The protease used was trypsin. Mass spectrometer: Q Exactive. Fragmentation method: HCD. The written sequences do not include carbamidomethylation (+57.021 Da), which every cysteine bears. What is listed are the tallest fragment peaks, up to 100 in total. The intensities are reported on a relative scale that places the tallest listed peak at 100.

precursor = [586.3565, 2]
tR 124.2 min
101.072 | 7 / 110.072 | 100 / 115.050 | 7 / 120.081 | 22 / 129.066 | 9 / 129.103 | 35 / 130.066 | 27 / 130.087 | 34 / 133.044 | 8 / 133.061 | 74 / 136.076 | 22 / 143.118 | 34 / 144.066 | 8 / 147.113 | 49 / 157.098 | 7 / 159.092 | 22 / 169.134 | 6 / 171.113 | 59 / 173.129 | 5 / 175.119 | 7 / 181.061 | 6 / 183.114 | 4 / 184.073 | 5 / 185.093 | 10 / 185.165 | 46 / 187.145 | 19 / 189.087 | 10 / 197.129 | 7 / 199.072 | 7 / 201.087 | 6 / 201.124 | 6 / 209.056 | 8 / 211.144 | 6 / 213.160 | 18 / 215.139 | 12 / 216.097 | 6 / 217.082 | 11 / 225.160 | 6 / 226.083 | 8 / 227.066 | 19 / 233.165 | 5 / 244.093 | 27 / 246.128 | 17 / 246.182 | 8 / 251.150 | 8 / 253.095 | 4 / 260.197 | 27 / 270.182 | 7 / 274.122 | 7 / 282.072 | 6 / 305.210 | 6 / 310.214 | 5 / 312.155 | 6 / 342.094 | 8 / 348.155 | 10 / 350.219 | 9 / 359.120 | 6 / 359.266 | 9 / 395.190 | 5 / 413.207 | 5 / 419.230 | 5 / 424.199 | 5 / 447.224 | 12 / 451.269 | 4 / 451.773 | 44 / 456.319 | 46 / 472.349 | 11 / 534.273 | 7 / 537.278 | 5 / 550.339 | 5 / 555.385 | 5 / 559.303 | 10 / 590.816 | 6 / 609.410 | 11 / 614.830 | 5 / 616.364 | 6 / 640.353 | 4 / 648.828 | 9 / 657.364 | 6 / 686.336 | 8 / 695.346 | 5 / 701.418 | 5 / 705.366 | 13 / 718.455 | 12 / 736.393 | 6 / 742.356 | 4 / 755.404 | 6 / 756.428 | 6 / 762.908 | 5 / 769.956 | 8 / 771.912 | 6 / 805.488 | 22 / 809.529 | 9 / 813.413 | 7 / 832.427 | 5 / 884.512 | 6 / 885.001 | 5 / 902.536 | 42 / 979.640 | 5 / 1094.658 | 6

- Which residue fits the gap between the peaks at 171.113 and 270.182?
  Difference 99.069, in line with valine (V) (residue mass 99.068).

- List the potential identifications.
  AVVPSYVPIVK
Confidence in the match: very high

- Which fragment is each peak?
  * 171.11 = b2
* 147.11 = y1
* 456.32 = y4
* 451.77 = y8²⁺
* 902.54 = y8
* 129.10 = y1-H2O
* 143.12 = a2
* 130.09 = y1-NH3
* 805.49 = y7
* 136.08 = imm Y
* 447.22 = internal VPSY
* 718.46 = y6
* 348.16 = internal PSY
* 359.27 = y3
* 246.18 = y2
* 270.18 = b3
* 657.36 = internal PSYVPI
* 310.21 = internal VPI
* 701.42 = y6-NH3
* 555.39 = y5
Probably mixed in: DQDTLTQHGIHDGLTVHLVIK (4+, m/z 585.81): b2 244.09, y2 260.20, b3 359.12, y4 472.35, y5 609.41, y7 809.53, y10 1094.66